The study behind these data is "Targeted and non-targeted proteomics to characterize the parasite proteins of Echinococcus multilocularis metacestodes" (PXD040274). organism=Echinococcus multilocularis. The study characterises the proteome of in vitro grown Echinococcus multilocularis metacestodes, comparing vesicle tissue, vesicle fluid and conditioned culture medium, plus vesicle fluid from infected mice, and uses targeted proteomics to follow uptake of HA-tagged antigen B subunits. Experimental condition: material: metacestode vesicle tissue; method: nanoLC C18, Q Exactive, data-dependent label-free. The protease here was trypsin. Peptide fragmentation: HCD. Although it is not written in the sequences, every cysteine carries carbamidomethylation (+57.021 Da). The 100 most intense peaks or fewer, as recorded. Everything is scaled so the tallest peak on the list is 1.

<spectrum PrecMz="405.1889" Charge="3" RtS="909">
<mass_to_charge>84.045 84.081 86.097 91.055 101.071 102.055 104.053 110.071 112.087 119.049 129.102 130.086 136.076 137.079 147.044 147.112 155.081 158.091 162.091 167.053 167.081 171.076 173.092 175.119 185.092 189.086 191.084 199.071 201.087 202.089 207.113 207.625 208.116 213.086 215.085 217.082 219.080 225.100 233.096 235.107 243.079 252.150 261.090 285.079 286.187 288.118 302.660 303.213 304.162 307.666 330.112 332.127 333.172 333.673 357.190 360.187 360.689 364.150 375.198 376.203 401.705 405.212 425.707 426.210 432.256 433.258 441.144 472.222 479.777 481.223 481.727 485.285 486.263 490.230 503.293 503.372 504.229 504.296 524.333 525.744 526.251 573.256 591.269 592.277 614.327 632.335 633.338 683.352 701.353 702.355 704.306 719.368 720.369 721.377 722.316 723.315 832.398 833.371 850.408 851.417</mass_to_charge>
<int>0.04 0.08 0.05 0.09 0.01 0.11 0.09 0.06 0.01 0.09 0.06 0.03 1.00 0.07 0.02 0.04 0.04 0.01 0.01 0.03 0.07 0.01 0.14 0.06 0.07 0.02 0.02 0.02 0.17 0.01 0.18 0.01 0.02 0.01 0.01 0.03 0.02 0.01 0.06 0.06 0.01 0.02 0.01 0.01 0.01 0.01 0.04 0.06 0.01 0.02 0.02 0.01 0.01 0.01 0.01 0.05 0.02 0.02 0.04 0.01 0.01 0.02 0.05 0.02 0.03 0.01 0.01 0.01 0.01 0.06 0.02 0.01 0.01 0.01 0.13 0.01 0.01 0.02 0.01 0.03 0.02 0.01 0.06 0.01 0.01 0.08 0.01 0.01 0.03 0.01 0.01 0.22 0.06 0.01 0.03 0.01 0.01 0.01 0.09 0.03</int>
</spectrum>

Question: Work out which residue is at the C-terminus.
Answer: Residue: lysine (K).

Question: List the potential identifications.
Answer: YAEMSEAERK
Estimated confidence: 99%

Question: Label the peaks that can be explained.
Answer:
147.112: y1
303.213: y2
432.256: y3
503.293: y4
252.150: y4(2+)
632.335: y5
719.368: y6
360.187: y6(2+)
850.408: y7
425.707: y7(2+)
490.230: y8(2+)
525.744: y9(2+)
235.107: b2
364.150: b3
129.102: y1-H2O
130.086: y1-NH3
286.187: y2-NH3
207.625: y3-H2O(2+)
485.285: y4-H2O
486.263: y4-NH3
614.327: y5-H2O
307.666: y5-H2O(2+)
701.353: y6-H2O
832.398: y7-H2O
481.223: y8-H2O(2+)
207.113: a2
173.092: AE-CO internal
189.086: SE-CO internal
191.084: MS-CO internal
199.071: SE-H2O internal
201.087: AE internal
217.082: SE internal
219.080: MS internal
233.096: EM-CO internal
243.079: EM-H2O internal
261.090: EM internal
288.118: SEA internal
332.127: AEM internal
357.190: AER internal
84.045: imm(E-H2O)
84.081: imm(K-NH3)
102.055: imm(E)
104.053: imm(M)
112.087: imm(R-NH3)
136.076: imm(Y)
137.079: imm(Y) M+1
202.089: AE internal M+1
208.116: a2 M+1
360.689: y6(2+) M+1
426.210: y7(2+) M+1
433.258: y3 M+1
481.727: y8-H2O(2+) M+1
504.296: y4 M+1
526.251: y9(2+) M+1
633.338: y5 M+1
702.355: y6-H2O M+1
720.369: y6 M+1
721.377: y6 M+2
851.417: y7 M+1

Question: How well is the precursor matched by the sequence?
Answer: The m/z should be 405.1888 in theory, so the error is +0.3 ppm.

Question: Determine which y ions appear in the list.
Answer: y1, y2, y3, y4, y5, y6, y7, y8 and y9.